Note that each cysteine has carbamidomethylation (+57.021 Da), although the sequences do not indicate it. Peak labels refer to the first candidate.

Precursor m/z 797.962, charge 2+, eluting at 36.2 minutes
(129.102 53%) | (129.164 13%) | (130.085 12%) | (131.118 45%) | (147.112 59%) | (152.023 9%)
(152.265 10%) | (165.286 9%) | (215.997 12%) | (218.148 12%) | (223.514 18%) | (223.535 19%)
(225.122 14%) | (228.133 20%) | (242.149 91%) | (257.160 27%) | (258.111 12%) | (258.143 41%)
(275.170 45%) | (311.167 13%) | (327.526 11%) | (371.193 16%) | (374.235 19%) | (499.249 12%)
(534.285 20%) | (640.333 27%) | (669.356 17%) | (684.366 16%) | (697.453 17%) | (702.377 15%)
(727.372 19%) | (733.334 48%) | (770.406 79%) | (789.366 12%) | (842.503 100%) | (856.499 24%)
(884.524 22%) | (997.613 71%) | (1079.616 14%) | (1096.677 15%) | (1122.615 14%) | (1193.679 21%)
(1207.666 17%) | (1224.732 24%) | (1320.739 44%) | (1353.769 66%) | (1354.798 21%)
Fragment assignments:
* 147.112 = y1
* 275.170 = y2
* 374.235 = y3
* 884.524 = y8
* 997.613 = y9
* 1096.677 = y10
* 1224.732 = y11
* 1353.769 = y12
* 242.149 = b2
* 371.193 = b3
* 499.249 = b4
* 1122.615 = b10
* 1320.739 = b12
* 129.102 = y1-H2O
* 130.085 = y1-NH3
* 257.160 = y2-H2O
* 258.143 = y2-NH3
* 225.122 = b2-NH3
* 228.133 = internal-QV
Shortlist:
1) LQEQVLSRPAVVQK - 99%
Modified residues: none
Molecular formula: C70H123N21O21
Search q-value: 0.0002
Source protein: Large ribosomal subunit protein bL28m (Mrpl28, Q9D1B9)
Residues: 238-251
Precursor neutral mass: 1593.909 Da
Residues the ladder does not order: L1-Q2, S7-A10

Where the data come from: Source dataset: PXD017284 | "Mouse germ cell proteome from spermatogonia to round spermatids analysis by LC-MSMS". Sample source (organism): Mus musculus. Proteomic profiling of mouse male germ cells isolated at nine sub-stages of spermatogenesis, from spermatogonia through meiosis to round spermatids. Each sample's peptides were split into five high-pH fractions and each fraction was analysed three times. Recorded for this sample: material: male germ cells; fraction: fraction 4. Digestion protease: trypsin. Instrument: Q Exactive HF (fragmentation by HCD).